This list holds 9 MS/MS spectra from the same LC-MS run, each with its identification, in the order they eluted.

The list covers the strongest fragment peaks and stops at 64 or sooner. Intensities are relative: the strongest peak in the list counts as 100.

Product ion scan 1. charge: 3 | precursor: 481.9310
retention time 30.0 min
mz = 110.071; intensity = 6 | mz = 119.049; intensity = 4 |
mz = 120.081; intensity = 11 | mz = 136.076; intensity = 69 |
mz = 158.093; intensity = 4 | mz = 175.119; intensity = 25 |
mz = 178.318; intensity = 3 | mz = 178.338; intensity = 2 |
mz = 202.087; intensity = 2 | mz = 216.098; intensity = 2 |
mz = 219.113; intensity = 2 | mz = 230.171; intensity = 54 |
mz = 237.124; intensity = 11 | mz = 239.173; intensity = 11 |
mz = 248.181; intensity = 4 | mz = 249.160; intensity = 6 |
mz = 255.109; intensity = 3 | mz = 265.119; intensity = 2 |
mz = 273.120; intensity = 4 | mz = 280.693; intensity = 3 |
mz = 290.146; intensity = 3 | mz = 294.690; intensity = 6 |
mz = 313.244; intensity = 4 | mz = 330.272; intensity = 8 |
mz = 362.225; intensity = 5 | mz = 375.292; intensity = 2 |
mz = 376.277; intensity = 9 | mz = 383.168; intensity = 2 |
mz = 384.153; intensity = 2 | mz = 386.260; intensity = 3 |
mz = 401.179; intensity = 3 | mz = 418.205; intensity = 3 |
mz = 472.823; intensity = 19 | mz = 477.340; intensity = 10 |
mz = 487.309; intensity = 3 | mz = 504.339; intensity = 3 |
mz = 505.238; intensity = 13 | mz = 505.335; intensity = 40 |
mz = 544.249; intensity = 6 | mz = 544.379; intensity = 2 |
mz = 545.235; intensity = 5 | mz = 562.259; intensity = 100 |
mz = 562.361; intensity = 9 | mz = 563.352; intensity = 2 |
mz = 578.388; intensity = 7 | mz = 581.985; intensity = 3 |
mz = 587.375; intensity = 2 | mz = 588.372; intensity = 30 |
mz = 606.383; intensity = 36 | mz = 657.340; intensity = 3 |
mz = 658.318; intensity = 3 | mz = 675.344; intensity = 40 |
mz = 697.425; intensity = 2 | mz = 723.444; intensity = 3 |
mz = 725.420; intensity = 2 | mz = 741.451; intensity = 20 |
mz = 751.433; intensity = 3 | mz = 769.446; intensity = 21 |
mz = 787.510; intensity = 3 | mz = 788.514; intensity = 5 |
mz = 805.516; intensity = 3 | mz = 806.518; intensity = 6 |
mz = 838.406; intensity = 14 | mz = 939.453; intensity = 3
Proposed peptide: K[+229.1629]FTYLGSQDR
Conf.: 0.99
Alternative assignments: none
Modified residues: a TMT 6/10/11-plex tag on K1 | Error: -0.6 ppm | Intensity explained: 80% | From protein: Zinc finger CCCH-type antiviral protein 1 (ZC3HAV1, Q7Z2W4) | Location: 296-305 | Protein's organism: Homo sapiens | Residues the ladder does not order: K1-F2
Assignments:
mz,ion
175.119,y1
290.146,y2
418.205,y3
505.238,y4
562.259,y5
675.344,y6
838.406,y7
939.453,y8
505.335,b2
606.383,b3
769.446,b4
158.093,y1-NH3
273.120,y2-NH3
401.179,y3-NH3
544.249,y5-H2O
545.235,y5-NH3
658.318,y6-NH3
588.372,b3-H2O
294.690,b3-H2O(2+)
751.433,b4-H2O
330.272,a1
477.340,a2
578.388,a3
741.451,a4
216.098,internal SQ
237.124,internal TY-CO
265.119,internal TY
120.081,F immonium
136.076,Y immonium
230.171,cleaved tag

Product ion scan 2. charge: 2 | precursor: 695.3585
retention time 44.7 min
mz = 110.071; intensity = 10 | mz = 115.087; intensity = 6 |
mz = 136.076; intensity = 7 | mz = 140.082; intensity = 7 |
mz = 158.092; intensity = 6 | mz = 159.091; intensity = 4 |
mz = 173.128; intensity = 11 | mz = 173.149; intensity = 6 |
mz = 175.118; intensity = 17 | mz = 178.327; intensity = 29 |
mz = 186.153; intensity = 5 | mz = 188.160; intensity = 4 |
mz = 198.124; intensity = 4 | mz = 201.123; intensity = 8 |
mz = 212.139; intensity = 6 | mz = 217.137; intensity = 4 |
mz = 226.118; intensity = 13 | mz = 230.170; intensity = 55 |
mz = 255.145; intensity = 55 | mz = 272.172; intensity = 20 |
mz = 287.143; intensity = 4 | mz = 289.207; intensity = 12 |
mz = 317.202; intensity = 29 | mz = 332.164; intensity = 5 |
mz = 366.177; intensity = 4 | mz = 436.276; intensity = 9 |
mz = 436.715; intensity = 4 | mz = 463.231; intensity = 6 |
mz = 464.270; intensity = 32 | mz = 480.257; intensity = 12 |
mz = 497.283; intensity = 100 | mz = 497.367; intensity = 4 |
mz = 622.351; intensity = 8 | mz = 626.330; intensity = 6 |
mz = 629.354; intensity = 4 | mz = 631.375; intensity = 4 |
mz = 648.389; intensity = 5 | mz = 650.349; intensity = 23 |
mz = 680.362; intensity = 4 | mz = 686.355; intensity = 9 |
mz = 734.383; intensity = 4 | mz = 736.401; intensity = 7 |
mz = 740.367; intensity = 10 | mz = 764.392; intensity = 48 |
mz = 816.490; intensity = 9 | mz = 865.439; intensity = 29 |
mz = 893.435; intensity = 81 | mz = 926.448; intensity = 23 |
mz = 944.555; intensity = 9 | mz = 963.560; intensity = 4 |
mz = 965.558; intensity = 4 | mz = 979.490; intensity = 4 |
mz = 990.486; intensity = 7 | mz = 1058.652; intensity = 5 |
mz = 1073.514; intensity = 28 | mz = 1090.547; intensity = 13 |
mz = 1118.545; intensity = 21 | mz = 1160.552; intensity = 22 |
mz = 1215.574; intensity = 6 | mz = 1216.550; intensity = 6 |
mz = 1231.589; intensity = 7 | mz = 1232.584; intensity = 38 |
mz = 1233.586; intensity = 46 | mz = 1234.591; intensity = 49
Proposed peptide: [+229.1629]-SFWNEPQPR
Conf.: 0.99
Alternative assignments: none
Modified residues: a TMT 6/10/11-plex tag on the N-terminus | Error: -1.1 ppm | Intensity explained: 65% | From protein: Protein NipSnap homolog 1 (NIPSNAP1, Q9BPW8) | Location: 171-179 | Protein's organism: Homo sapiens | Residues the ladder does not order: none
Assignments:
mz,ion
175.118,y1
272.172,y2
497.283,y4
626.330,y5
740.367,y6
926.448,y7
1073.514,y8
317.202,b1
464.270,b2
650.349,b3
764.392,b4
893.435,b5
990.486,b6
1118.545,b7
158.092,y1-NH3
255.145,y2-NH3
480.257,y4-NH3
289.207,a1
436.276,a2
622.351,a3
736.401,a4
865.439,a5
1090.547,a7
686.355,precursor-H2O(2+)
198.124,internal PQ-CO
226.118,internal PQ
159.091,W immonium
230.170,cleaved tag

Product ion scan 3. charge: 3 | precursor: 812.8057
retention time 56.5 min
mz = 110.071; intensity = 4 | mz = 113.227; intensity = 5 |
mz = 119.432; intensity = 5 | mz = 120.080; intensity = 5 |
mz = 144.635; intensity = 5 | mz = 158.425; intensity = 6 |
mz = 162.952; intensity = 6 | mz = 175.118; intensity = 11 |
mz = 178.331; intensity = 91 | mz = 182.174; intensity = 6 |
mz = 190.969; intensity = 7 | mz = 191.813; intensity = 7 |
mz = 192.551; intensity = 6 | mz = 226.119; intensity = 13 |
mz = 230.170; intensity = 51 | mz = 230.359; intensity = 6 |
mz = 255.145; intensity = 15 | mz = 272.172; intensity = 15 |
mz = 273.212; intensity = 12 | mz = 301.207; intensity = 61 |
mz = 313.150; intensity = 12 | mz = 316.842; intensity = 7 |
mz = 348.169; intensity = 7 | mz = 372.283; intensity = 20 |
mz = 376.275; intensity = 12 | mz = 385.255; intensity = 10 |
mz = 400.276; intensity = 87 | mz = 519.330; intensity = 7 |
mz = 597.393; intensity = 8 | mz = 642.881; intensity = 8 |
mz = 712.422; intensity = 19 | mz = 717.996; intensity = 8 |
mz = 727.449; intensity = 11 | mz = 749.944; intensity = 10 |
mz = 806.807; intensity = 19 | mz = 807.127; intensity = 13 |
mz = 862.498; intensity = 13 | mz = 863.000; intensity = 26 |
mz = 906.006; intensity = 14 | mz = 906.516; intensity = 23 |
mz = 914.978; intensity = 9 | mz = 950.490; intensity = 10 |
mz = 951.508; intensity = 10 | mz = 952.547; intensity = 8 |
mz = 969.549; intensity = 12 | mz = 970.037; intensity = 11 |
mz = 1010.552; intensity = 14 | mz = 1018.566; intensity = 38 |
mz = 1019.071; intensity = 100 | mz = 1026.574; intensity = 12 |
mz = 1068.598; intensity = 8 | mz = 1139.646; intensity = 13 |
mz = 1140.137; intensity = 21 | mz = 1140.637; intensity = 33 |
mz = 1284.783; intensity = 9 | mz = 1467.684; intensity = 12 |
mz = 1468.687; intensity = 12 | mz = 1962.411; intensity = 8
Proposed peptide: [+229.1629]-AVPQSPENVAK[+229.1629]ETQILPR via the M+1 peak
Conf.: 0.98
Alternative assignments: none
Modified residues: a TMT 6/10/11-plex tag on the N-terminus and a TMT 6/10/11-plex tag on K11 | Intensity explained: 56% | From protein: Intermembrane lipid transfer protein VPS13C (VPS13C, Q709C8) | Location: 2067-2084 | Protein's organism: Homo sapiens | Residues the ladder does not order: P6-V9, A10-E12, T13-Q14
Assignments:
mz,ion
175.118,y1
272.172,y2
385.255,y3
727.449,y6
1284.783,y9
862.498,y13(2+)
906.006,y14(2+)
970.037,y15(2+)
1018.566,y16(2+)
301.207,b1
400.276,b2
712.422,b5
969.549,b14(2+)
255.145,y2-NH3
273.212,a1
372.283,a2
806.807,precursor-NH3(3+)
313.150,internal PQS
230.170,cleaved tag
863.000,y13(2+) 13C
1019.071,y16(2+) 13C

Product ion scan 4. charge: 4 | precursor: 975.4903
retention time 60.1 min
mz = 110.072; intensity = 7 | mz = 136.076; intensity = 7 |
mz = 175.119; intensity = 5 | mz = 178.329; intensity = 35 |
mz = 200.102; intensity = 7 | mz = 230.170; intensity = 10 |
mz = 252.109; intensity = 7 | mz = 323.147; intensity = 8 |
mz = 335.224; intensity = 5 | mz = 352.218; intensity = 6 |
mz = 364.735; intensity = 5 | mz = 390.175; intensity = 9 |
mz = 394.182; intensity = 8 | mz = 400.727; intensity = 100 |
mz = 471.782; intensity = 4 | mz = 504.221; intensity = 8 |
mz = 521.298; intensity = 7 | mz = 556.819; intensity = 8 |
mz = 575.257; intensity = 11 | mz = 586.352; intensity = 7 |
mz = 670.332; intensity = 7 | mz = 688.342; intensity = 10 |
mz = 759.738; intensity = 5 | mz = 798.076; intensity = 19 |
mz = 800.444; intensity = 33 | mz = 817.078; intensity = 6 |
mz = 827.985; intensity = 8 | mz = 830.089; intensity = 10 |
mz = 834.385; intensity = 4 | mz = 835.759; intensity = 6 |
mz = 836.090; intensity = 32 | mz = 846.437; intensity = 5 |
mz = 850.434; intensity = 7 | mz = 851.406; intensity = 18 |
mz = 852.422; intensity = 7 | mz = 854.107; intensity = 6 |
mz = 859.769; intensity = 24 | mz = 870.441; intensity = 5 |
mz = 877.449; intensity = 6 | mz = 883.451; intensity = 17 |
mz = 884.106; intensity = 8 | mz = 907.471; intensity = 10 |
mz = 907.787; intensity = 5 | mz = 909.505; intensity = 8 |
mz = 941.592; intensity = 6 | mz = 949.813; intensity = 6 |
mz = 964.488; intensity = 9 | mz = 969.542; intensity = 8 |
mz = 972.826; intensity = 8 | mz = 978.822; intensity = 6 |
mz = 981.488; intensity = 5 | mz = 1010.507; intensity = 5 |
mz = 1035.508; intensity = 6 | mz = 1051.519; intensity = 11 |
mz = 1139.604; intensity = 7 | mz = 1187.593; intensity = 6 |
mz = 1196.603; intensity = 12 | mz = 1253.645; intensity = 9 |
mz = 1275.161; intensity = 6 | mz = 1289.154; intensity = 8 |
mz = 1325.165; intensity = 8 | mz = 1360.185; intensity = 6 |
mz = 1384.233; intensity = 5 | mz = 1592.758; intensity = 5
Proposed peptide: [+229.1629]-RAEVN[+0.9840]GLAAQGK[+229.1629]YEGSGEDGGAAAQSLYIANHAY via the M+1 peak
Conf.: 0.90
Alternative assignments: none
Modified residues: a TMT 6/10/11-plex tag on the N-terminus, deamidation on N5 and a TMT 6/10/11-plex tag on K12 | Intensity explained: 69% | From protein: Fructose-bisphosphate aldolase C (ALDOC, P09972) | Location: 331-364 | Protein's organism: Homo sapiens | Residues the ladder does not order: R1-E3, V4-N5, G6-A8, Q10-K12, E14-E18, H32-Y34
Assignments:
mz,ion
390.175,y3
504.221,y4
575.257,y5
688.342,y6
851.406,y7
964.488,y8
1051.519,y9
586.352,b3
800.444,b5
400.727,b5(2+)
521.298,b8(2+)
556.819,b9(2+)
827.985,b12(2+)
909.505,b13(2+)
759.738,b18(3+)
1196.603,b19(2+)
798.076,b19(3+)
817.078,b20(3+)
1253.645,b21(2+)
836.090,b21(3+)
1289.154,b22(2+)
859.769,b22(3+)
883.451,b23(3+)
1360.185,b24(2+)
949.813,b25(3+)
978.822,b26(3+)
834.385,y7-NH3
1187.593,b19-H2O(2+)
200.102,internal AQ
252.109,internal NH
323.147,internal ANH
394.182,internal ANHA
110.072,H immonium
136.076,Y immonium
230.170,cleaved tag

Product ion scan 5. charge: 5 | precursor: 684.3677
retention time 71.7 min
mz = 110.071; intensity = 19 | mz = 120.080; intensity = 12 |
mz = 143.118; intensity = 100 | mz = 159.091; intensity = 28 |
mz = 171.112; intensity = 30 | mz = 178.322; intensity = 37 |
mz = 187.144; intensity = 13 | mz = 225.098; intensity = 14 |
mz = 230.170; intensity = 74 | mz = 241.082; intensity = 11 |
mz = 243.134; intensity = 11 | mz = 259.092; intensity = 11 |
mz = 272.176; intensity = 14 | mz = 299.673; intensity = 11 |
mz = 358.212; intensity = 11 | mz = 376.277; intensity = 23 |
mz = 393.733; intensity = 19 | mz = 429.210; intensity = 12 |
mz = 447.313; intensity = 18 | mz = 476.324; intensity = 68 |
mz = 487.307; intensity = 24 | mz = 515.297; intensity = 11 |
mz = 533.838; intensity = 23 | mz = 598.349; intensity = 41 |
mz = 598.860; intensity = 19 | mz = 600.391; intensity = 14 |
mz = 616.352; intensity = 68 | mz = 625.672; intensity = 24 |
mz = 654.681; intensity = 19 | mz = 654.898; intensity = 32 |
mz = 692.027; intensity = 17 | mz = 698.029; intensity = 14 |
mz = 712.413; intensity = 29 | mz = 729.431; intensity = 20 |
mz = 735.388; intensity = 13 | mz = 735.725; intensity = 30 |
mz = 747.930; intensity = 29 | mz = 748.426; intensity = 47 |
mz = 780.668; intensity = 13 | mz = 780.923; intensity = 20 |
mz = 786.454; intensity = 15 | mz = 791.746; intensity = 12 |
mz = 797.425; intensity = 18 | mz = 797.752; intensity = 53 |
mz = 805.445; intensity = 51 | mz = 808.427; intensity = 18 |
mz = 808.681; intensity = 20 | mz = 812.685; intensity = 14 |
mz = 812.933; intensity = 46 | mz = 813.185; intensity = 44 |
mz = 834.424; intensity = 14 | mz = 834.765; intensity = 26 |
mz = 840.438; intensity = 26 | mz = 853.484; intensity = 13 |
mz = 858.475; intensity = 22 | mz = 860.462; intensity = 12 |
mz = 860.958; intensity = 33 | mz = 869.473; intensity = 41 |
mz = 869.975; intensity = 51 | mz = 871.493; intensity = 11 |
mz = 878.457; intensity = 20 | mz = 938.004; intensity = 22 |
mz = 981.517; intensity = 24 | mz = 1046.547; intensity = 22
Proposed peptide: AVEEK[+229.1629]IEWLESHQDADIEDFK[+229.1629]AK[+229.1629]
Conf.: 0.99
Alternative assignments: none
Modified residues: a TMT 6/10/11-plex tag on K5, a TMT 6/10/11-plex tag on K21 and a TMT 6/10/11-plex tag on K23 | Error: -1.5 ppm | Intensity explained: 69% | From protein: Endoplasmic reticulum chaperone BiP (HSPA5, P11021) | Location: 597-619 | Protein's organism: Homo sapiens | Residues the ladder does not order: A1-V2, E3-K5, L9-E10, F20-K21
Assignments:
mz,ion
376.277,y1
447.313,y2
476.324,y4(2+)
533.838,y5(2+)
598.349,y6(2+)
654.898,y7(2+)
712.413,y8(2+)
747.930,y9(2+)
805.445,y10(2+)
869.473,y11(2+)
938.004,y12(2+)
625.672,y12(3+)
981.517,y13(2+)
654.681,y13(3+)
735.388,y15(3+)
797.425,y16(3+)
840.438,y17(3+)
171.112,b2
786.454,b5
393.733,b5(2+)
860.462,y11-H2O(2+)
860.958,y11-NH3(2+)
143.118,a2
225.098,internal SH
241.082,internal EE-H2O
243.134,internal IE
259.092,internal EE
429.210,internal IEW
487.307,internal EK[+229.1629]
600.391,internal EK[+229.1629]I
616.352,internal EEK[+229.1629]
729.431,internal EEK[+229.1629]I
110.071,H immonium
120.080,F immonium
159.091,W immonium
230.170,cleaved tag
735.725,y15(3+) 13C
748.426,y9(2+) 13C
869.975,y11(2+) 13C

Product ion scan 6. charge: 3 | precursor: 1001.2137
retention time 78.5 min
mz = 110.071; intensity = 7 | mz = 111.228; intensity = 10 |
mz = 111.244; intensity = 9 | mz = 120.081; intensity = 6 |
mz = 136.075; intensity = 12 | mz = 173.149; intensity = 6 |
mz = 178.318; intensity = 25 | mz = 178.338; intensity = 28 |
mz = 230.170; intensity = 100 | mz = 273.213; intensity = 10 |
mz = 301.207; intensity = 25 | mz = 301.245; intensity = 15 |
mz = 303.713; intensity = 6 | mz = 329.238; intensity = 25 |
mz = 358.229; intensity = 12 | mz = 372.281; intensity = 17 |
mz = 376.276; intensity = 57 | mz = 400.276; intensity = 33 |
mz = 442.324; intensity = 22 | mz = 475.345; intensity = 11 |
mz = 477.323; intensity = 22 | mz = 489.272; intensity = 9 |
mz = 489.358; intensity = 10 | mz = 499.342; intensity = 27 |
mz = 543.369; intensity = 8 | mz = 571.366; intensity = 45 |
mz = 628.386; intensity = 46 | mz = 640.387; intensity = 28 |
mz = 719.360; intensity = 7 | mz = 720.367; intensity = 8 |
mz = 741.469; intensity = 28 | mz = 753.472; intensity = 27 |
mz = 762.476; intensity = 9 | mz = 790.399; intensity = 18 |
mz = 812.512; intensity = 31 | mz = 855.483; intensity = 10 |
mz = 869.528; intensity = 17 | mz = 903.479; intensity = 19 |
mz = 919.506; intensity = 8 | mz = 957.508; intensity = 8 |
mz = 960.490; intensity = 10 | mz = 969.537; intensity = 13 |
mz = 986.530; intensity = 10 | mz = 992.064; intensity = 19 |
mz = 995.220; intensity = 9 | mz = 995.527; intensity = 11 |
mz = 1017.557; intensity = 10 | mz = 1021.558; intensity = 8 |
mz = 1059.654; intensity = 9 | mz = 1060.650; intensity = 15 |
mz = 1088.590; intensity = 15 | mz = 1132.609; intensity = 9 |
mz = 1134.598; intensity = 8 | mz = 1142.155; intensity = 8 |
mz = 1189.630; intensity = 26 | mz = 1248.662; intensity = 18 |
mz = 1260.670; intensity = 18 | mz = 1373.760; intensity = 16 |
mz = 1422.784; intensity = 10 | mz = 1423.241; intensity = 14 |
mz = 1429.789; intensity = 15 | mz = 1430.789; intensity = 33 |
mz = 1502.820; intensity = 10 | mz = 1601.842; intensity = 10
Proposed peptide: [+229.1629]-QMTEAIGPSTIRDLAVAGPEMQVK[+229.1629] via the M+1 peak
Conf.: 0.90
Alternative assignments: none
Modified residues: a TMT 6/10/11-plex tag on the N-terminus and a TMT 6/10/11-plex tag on K24 | Intensity explained: 25% | From protein: Major vault protein (MVP, Q14764) | Location: 797-820 | Protein's organism: Homo sapiens | Residues the ladder does not order: T3-E4, P8-V16, G18-Q22
Assignments:
mz,ion
376.276,y1
475.345,y2
1017.557,y7
1088.590,y8
358.229,b1
489.272,b2
719.360,b4
790.399,b5
903.479,b6
960.490,b7
995.220,precursor-NH3(3+)
230.170,cleaved tag
720.367,b4 13C

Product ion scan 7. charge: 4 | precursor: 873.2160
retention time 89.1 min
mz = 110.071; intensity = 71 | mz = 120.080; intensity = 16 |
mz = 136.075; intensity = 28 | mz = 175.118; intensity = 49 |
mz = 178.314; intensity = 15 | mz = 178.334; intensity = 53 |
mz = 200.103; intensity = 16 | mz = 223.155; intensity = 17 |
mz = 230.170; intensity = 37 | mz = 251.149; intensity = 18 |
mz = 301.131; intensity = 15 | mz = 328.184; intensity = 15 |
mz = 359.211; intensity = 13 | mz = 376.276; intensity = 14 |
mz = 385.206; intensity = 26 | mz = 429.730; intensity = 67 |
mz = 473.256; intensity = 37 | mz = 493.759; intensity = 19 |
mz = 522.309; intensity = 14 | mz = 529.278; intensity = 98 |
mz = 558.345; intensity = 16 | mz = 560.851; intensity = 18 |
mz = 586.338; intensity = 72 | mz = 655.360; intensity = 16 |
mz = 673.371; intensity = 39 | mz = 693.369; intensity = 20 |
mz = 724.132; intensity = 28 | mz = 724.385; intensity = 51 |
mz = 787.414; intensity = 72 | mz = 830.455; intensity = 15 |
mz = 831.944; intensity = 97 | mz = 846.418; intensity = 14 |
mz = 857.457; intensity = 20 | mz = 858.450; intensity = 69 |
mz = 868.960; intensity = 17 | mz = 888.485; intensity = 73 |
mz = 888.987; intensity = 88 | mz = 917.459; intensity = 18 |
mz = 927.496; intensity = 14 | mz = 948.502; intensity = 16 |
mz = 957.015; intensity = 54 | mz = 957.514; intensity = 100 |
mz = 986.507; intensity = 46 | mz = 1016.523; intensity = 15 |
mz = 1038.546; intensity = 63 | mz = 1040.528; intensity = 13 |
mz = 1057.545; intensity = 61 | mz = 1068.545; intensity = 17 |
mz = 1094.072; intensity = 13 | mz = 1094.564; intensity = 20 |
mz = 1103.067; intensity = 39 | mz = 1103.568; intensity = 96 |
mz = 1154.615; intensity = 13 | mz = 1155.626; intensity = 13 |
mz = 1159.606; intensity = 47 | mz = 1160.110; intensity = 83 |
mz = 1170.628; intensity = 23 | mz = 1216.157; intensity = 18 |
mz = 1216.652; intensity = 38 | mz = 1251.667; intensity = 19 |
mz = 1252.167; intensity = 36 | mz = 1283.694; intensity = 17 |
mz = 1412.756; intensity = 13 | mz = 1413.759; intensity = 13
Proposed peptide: [+229.1629]-ENISNAQALLEYHLSYLQEVEQLRLER via the M+2 peak
Conf.: 0.99
Alternative assignments: none
Modified residues: a TMT 6/10/11-plex tag on the N-terminus | Intensity explained: 63% | From protein: RNA-binding protein FXR2 (FXR2, P51116) | Location: 352-378 | Protein's organism: Homo sapiens | Residues the ladder does not order: Y12-H13, S15-E26
Assignments:
mz,ion
175.118,y1
831.944,y13(2+)
888.485,y14(2+)
1103.067,y17(2+)
1159.606,y18(2+)
1216.157,y19(2+)
1251.667,y20(2+)
359.211,b1
473.256,b2
586.338,b3
673.371,b4
787.414,b5
858.450,b6
986.507,b7
1057.545,b8
1170.628,b9
1412.756,b11
1154.615,y9-NH3
655.360,b4-H2O
1040.528,b8-NH3
558.345,a3
830.455,a6
200.103,internal AQ
223.155,internal HL-CO
251.149,internal HL
301.131,internal YH
110.071,H immonium
136.075,Y immonium
230.170,cleaved tag
888.987,y14(2+) 13C
1103.568,y17(2+) 13C
1155.626,y9-NH3 13C
1160.110,y18(2+) 13C
1216.652,y19(2+) 13C
1252.167,y20(2+) 13C
1413.759,b11 13C

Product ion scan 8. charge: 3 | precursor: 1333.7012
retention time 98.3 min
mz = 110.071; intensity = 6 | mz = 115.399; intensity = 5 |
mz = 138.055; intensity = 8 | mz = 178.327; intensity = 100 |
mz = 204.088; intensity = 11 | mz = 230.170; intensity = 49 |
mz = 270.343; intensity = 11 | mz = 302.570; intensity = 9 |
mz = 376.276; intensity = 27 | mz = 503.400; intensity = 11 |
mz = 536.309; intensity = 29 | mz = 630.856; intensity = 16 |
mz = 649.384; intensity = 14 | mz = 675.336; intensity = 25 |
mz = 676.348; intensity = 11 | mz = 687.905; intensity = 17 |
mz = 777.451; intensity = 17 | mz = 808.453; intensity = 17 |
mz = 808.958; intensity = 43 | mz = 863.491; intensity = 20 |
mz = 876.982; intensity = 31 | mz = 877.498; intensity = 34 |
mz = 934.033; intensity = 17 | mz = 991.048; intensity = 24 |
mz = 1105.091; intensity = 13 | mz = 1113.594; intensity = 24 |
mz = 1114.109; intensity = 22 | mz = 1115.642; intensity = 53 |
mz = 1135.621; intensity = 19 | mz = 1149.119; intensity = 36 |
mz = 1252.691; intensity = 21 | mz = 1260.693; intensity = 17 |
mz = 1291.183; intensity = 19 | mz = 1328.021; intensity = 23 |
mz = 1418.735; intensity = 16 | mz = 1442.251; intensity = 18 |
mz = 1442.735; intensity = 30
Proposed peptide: [+229.1629]-MAQDLK[+229.1629]DIIEHLN[+0.9840]TSGAPADTSDPLQQIC[+57.0215]K[+229.1629] via the M+1 peak
Conf.: 0.90
Alternative assignments: none
Modified residues: a TMT 6/10/11-plex tag on the N-terminus, a TMT 6/10/11-plex tag on K6, deamidation on N13, carbamidomethylation on C29 and a TMT 6/10/11-plex tag on K30 | Intensity explained: 55% | From protein: Nuclear pore glycoprotein p62 (NUP62, P37198) | Location: 447-476 | Protein's organism: Homo sapiens | Residues the ladder does not order: M1-D4, L5-D7, I8-E10, L12-N13, T14-G16, P18-D20, T21-D23, P24-Q26
Assignments:
mz,ion
376.276,y1
536.309,y2
649.384,y3
777.451,y4
1115.642,y7
1418.735,y10
675.336,b4
1260.693,b7
630.856,b7(2+)
808.453,b10(2+)
876.982,b11(2+)
991.048,b13(2+)
1113.594,b16(2+)
1149.119,b17(2+)
1442.251,b23(2+)
1105.091,b16-NH3(2+)
110.071,H immonium
230.170,cleaved tag
808.958,b10(2+) 13C

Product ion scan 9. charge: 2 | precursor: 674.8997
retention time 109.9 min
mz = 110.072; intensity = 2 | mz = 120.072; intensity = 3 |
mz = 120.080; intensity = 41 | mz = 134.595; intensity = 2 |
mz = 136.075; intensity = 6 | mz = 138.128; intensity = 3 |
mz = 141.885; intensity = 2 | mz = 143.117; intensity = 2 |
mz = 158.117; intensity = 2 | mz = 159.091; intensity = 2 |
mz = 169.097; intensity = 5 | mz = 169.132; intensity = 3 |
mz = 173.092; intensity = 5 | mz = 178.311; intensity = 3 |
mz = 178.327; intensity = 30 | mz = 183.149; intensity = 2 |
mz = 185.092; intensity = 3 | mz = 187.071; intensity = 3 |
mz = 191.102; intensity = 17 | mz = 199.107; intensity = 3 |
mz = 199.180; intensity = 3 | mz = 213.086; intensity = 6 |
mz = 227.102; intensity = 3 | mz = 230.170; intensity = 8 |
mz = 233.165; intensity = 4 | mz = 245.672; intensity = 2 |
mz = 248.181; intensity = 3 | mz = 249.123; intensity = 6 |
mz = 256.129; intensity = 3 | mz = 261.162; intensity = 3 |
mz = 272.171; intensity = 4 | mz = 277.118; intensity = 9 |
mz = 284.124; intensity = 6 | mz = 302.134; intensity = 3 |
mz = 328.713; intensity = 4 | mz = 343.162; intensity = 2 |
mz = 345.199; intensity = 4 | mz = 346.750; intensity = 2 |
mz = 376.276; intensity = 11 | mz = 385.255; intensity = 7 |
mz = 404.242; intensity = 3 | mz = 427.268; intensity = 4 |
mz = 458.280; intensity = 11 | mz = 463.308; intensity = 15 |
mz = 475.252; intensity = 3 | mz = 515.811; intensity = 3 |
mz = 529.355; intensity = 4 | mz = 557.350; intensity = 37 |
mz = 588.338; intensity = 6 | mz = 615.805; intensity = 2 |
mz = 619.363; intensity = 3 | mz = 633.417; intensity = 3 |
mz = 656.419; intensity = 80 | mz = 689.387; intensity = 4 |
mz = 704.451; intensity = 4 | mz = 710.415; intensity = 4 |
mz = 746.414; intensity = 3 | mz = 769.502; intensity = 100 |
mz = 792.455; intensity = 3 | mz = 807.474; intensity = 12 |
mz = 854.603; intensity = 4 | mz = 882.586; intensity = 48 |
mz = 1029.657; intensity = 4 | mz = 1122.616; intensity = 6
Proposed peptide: [+229.1629]-DLVVLLFETA
Conf.: 0.99
Alternative assignments: none
Modified residues: a TMT 6/10/11-plex tag on the N-terminus | Error: -0.3 ppm | Intensity explained: 65% | Residues the ladder does not order: T9-A10
Assignments:
mz,ion
191.102,y2
792.455,y7
345.199,b1
458.280,b2
557.350,b3
656.419,b4
769.502,b5
882.586,b6
1029.657,b7
173.092,y2-H2O
302.134,y3-H2O
529.355,a3
233.165,internal LF-CO
249.123,internal FE-CO
261.162,internal LF
277.118,internal FE
120.080,F immonium
230.170,cleaved tag

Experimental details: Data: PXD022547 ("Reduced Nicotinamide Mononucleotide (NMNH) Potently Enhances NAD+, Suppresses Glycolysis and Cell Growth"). Derived from Homo sapiens. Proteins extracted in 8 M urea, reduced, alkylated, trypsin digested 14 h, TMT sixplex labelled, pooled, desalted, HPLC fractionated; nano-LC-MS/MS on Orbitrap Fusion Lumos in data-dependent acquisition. Recorded for this sample: material: cultured cells. Proteins were subjected to digestion with trypsin. These are HCD spectra acquired on Orbitrap Fusion Lumos.